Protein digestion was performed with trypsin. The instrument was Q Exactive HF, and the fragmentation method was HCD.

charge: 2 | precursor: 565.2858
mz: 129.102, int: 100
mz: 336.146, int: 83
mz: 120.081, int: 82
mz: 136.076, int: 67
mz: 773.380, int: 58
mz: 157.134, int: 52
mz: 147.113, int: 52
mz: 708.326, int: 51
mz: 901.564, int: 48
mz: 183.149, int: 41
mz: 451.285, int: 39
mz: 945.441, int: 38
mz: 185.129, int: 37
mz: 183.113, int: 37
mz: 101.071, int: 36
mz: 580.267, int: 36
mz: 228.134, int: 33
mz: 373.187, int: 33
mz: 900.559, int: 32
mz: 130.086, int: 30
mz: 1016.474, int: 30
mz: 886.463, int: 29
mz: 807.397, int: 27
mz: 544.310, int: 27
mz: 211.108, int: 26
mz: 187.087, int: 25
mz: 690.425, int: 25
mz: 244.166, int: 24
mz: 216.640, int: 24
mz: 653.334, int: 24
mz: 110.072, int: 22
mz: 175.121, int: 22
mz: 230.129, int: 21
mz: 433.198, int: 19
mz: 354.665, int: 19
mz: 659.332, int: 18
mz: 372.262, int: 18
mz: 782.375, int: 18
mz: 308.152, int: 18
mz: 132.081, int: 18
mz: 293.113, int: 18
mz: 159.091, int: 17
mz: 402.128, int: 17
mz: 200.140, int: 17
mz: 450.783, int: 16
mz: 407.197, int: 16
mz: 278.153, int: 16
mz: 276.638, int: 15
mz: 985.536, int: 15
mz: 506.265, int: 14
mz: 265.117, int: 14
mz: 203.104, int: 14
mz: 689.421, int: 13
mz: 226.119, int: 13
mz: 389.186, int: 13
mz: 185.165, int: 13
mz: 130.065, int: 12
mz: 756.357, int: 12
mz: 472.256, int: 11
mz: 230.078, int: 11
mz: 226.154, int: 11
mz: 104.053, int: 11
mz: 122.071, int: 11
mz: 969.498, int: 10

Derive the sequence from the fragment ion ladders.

With m/z 565.2858 and charge 2+, the precursor has a neutral mass of 1128.557 Da.

With water plus a proton (19.018) as the starting point, the y ladder from the C-terminus reads:
y1 147.113: +128.095 = K
y2 278.153: +131.040 = M
y3 407.197: +129.044 = E
y4 506.265: +99.068 = V
y5 653.334: +147.069 = F
y6 782.375: +129.041 = E
y7 945.441: +163.066 = Y
y8 1016.474: +71.033 = A
The last y ion falls 113.09 short of MH+, which corresponds to L/I

The peptide comes out as IAYEFVEMK, calculated mass 1128.553 Da. The ladders do not distinguish L from I.

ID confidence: near certain
Explained peaks: imm. M at 104.053, imm. F at 120.081, y1-H2O at 129.102, y1-NH3 at 130.086, imm. Y at 136.076, y1 at 147.113, a2 at 157.134, b2 at 185.129, y2 at 278.153, y3-H2O at 389.186, y3 at 407.197, y4 at 506.265, y5 at 653.334, y6 at 782.375, y7 at 945.441, y8 at 1016.474